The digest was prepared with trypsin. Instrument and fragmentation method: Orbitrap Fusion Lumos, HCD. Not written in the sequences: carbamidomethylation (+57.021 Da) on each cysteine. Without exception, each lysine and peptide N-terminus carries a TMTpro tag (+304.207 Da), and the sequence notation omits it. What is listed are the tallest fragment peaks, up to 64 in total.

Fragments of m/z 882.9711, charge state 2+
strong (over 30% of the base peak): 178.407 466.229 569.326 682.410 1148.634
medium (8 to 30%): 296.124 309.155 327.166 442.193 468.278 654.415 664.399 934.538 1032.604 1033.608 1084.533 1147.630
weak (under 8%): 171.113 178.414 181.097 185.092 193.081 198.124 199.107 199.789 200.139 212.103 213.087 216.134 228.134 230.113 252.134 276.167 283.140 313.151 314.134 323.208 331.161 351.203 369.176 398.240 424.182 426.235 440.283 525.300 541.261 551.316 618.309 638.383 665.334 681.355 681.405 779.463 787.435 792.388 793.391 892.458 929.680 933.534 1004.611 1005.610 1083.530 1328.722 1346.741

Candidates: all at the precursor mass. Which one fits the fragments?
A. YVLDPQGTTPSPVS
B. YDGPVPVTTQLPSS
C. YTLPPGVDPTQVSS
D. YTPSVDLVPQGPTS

Choice C (YTLPPGVDPTQVSS). Matches among the b and y ions: 1 for A, 2 for B, 10 for C and 2 for D.

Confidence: 0.99
Matched peaks:
- 193.081: y2
- 618.309: y6
- 1083.530: y11
- 468.278: b1
- 569.326: b2
- 682.410: b3
- 779.463: b4
- 933.534: b6
- 1032.604: b7
- 1147.630: b8
- 551.316: b2-H2O
- 664.399: b3-H2O
- 440.283: a1
- 654.415: a3
- 1004.611: a7
- 252.134: PPG internal
- 296.124: DPT-H2O internal
- 309.155: PTQ-H2O internal
- 314.134: DPT internal
- 327.166: PTQ internal
- 351.203: PPGV internal
- 369.176: PGVD internal
- 426.235: PTQV internal
- 442.193: DPTQ internal
- 466.229: PPGVD internal